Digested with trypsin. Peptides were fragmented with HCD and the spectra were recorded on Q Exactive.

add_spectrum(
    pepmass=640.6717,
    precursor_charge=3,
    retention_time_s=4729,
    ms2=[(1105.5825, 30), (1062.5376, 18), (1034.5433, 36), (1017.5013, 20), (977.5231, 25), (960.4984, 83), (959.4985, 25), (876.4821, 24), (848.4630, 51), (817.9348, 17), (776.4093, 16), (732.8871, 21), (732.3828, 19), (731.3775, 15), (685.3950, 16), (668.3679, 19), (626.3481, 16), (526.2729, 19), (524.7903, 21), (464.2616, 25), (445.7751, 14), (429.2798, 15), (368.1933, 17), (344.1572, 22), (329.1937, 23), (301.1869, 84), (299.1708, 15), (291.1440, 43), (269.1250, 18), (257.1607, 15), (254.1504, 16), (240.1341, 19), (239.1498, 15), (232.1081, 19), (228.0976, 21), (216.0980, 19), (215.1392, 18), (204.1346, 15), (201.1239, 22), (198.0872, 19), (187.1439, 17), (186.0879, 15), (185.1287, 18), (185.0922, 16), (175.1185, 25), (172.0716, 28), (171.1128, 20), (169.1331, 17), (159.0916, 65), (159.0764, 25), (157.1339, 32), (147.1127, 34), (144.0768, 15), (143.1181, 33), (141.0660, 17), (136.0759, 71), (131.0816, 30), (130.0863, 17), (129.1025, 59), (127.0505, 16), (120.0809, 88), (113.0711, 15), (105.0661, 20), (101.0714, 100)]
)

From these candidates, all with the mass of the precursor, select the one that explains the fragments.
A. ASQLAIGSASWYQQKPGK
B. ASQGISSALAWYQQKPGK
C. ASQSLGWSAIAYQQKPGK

B, which is ASQGISSALAWYQQKPGK.

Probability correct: 0.99
Annotation:
| m/z | ion |
|---|---|
| 101.0714 | Imm-Q |
| 129.1025 | y1-H2O |
| 130.0863 | y1-NH3 |
| 131.0816 | a2 |
| 136.0759 | Imm-Y |
| 141.0660 | b2-H2O |
| 147.1127 | y1 |
| 159.0764 | b2 |
| 159.0916 | Imm-W |
| 204.1346 | y2 |
| 269.1250 | b3-H2O |
| 299.1708 | internal-QGI |
| 301.1869 | y3 |
| 344.1572 | b4 |
| 429.2798 | y4 |
| 668.3679 | y6-NH3 |
| 685.3950 | y6 |
| 732.3828 | y13^2 |
| 732.8871 | y13^2 iso1 |
| 848.4630 | y7 |
| 960.4984 | parent^2 |
| 1034.5433 | y8 |
| 1105.5825 | y9 |